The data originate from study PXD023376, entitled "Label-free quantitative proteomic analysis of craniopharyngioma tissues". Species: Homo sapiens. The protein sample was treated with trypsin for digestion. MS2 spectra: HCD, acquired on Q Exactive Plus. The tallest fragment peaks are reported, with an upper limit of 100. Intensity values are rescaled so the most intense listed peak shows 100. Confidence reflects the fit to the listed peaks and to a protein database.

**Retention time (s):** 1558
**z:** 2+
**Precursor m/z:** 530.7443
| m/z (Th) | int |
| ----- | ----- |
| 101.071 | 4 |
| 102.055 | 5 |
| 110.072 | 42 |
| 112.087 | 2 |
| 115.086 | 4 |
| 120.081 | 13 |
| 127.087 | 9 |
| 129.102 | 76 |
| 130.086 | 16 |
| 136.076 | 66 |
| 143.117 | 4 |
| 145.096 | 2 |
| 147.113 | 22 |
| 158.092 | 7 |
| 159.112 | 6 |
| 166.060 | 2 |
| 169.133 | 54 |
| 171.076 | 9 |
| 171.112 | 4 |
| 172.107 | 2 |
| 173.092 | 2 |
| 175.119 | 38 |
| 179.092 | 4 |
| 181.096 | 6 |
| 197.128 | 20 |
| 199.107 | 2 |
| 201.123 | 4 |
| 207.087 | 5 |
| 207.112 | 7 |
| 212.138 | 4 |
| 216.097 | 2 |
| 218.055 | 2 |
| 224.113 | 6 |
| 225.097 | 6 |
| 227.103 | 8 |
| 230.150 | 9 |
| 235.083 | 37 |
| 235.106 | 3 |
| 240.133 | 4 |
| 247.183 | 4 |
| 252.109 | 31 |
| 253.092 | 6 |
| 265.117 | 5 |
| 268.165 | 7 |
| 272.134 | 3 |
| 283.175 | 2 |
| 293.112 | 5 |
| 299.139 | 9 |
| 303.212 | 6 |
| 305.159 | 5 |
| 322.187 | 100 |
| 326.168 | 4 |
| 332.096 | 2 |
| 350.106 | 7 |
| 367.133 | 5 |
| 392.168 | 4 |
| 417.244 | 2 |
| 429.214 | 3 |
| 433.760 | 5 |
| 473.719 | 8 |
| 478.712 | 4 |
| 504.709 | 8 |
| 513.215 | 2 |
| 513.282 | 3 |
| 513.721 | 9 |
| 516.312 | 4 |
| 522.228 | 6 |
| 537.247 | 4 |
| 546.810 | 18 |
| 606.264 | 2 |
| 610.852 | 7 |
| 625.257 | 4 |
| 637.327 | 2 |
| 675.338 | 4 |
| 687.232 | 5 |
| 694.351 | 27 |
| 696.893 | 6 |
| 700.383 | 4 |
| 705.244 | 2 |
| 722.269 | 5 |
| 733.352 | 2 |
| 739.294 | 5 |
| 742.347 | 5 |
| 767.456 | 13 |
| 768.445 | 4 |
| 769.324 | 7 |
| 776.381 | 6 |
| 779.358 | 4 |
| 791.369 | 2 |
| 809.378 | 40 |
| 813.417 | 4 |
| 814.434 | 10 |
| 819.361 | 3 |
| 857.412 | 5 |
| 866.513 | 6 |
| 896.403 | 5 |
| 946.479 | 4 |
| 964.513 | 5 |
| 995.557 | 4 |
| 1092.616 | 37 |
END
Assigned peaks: immonium H 110.072; immonium R-NH3 112.087; immonium F 120.081; y1-NH3 158.092; y1 175.119; a2 224.113; b2-NH3 235.083; b2 252.109; y2-NH3 305.159; y2 322.187; b3-NH3 350.106; b3 367.133; y8²⁺ 473.719; precursor-NH3²⁺ 522.228; b6-H2O 606.264; y5 637.327; y6 694.351; b7-NH3 722.269; b7 739.294; y7-H2O 791.369; y7 809.378
Peptide call: NHDGSIDFR - confident
Chemical formula: C44H65N15O16 | Precursor error: +0.6 ppm | Cleavages seen: 6 of 8 | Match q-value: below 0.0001 | Neutral mass: 1059.474 Da